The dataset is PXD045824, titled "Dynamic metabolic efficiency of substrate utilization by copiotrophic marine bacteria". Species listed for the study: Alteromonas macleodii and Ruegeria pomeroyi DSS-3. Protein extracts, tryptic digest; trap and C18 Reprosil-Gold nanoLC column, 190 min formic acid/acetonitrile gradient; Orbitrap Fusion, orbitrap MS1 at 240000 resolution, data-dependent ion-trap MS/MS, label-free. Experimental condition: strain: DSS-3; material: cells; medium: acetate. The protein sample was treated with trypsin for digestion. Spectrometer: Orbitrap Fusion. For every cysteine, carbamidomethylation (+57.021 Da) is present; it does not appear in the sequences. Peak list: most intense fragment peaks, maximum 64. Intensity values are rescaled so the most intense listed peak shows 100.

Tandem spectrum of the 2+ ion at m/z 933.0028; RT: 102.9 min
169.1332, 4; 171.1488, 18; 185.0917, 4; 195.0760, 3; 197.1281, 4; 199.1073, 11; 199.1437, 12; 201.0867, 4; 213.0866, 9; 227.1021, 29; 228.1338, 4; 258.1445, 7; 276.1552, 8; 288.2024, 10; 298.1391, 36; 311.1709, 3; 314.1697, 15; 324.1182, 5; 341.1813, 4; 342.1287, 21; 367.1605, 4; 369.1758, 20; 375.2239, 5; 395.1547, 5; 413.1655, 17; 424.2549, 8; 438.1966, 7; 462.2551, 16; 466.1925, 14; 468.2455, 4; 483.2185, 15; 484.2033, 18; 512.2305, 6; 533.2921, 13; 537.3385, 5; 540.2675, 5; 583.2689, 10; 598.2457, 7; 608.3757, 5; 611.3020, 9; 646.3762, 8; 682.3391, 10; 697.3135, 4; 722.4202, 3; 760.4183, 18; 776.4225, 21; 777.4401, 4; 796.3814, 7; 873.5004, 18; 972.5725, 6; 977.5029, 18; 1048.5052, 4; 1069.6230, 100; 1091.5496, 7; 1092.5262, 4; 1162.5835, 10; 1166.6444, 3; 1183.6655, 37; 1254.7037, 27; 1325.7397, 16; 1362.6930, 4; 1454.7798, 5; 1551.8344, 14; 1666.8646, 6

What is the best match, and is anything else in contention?
VVDPEAANPVLNLASVEK (0.99)

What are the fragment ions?
276.16: y2; 375.22: y3; 462.26: y4; 533.29: y5; 646.38: y6; 760.42: y7; 873.50: y8; 972.57: y9; 1069.62: y10; 1183.67: y11; 1254.70: y12; 1325.74: y13; 1454.78: y14; 1551.83: y15; 776.42: y15^2+; 1666.86: y16; 199.14: b2; 314.17: b3; 540.27: b5; 611.30: b6; 682.34: b7; 796.38: b8; 258.14: y2-H2O; 1166.64: y11-NH3; 171.15: a2; 169.13: int PV-CO; 185.09: int DP-CO; 197.13: int PV; 199.11: int PE-CO; 201.09: int EA; 213.09: int DP; 227.10: int PE; 228.13: int LN; 298.14: int PEA; 311.17: int NPV; 324.12: int DPE-H2O; 342.13: int DPE; 369.18: int PEAA; 413.17: int DPEA; 424.25: int NPVL; 483.22: int PEAAN; 537.34: int PVLNL; 608.38: int PVLNLA

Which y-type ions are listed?
y2, y3, y4, y5, y6, y7, y8, y9, y10, y11, y12, y13, y14, y15 and y16.

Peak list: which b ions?
b2, b3, b5, b6, b7 and b8.

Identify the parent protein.
Succinate dehydrogenase flavoprotein subunit (sdhA, Q5LXE8, Ruegeria pomeroyi), residues 425 to 442.

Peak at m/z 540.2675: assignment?
Peak at m/z 540.2675, assigned b5: the first 5 residues (VVDPE), charge 1+.